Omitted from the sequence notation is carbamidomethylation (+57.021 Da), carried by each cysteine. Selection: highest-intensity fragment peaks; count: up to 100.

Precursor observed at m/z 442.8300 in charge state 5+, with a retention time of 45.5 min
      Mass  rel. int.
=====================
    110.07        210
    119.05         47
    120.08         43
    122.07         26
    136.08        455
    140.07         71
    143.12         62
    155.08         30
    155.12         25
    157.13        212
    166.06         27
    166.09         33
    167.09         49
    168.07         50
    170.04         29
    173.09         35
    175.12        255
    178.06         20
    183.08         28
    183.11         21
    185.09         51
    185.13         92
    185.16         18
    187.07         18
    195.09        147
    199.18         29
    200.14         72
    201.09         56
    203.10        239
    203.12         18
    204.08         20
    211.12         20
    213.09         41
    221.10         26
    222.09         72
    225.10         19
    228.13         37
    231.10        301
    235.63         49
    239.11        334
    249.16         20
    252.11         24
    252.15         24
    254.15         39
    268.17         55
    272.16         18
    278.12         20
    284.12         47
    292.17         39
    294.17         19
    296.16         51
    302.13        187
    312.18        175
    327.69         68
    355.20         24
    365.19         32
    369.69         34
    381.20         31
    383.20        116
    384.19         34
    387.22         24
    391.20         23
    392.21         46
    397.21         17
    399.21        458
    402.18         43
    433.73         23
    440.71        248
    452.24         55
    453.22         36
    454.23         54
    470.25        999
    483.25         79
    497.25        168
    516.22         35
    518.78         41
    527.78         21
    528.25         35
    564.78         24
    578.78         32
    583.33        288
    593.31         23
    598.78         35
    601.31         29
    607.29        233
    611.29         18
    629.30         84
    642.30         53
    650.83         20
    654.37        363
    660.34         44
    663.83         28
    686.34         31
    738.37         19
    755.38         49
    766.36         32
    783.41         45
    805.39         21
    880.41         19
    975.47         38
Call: THYNLHNLYGLTEAIASHR
Confidence in the match: highly likely, 90%
Molecular formula: C98H148N30O29; Calculated monoisotopic mass: 2209.1028 Da; Precursor error: +4.9 ppm; Explained intensity: 81%; From protein: Lysosomal alpha-glucosidase (GAA, P10253); Residues: 567-585; Protein's organism: Homo sapiens; Observed mass: 2209.114 Da
Marked peaks:
y4 470.25
y3 399.21
Imm-Y 136.08
y6 654.37
b2 239.11
internal-TE 231.10
y5 583.33
y1 175.12
b7++ 440.71
internal-TE-CO 203.10
b10++ 607.29
internal-AI-CO 157.13
Imm-H 110.07
internal-TEA 302.13
y2 312.18
b8++ 497.25
y7-H2O++ 383.20
internal-AI 185.13
b5 629.30
internal-NL-CO 200.14
y6++ 327.69
internal-EA 201.09
y4-H2O 452.24
y4++ 235.63
internal-TEA-H2O 284.12
y7++ 392.21
y7 783.41
b3 402.18
internal-TE-H2O 213.09
y10-H2O++ 518.78
internal-GLT-H2O 254.15
y5++ 292.17
internal-NL 228.13
y4-NH3 453.22
b10-NH3++ 598.78
internal-EA-CO 173.09
b4 516.22
internal-HYNL 528.25
b6 766.36
b9++ 578.78
internal-NLH 365.19
y3-H2O 381.20
a5 601.31
b11++ 663.83
internal-EA-H2O 183.08
b2-H2O 221.10
internal-HN 252.11
internal-YNL 391.20
y8-H2O++ 433.73
b14-H2O++ 805.39
y10++ 527.78
a2 211.12
internal-YN 278.12
internal-SH 225.10
y2-H2O 294.17
b7 880.41
a6 738.37
b5-H2O 611.29
internal-GLT 272.16

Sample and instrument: Organism of origin: Homo sapiens. The method of fragmentation was HCD.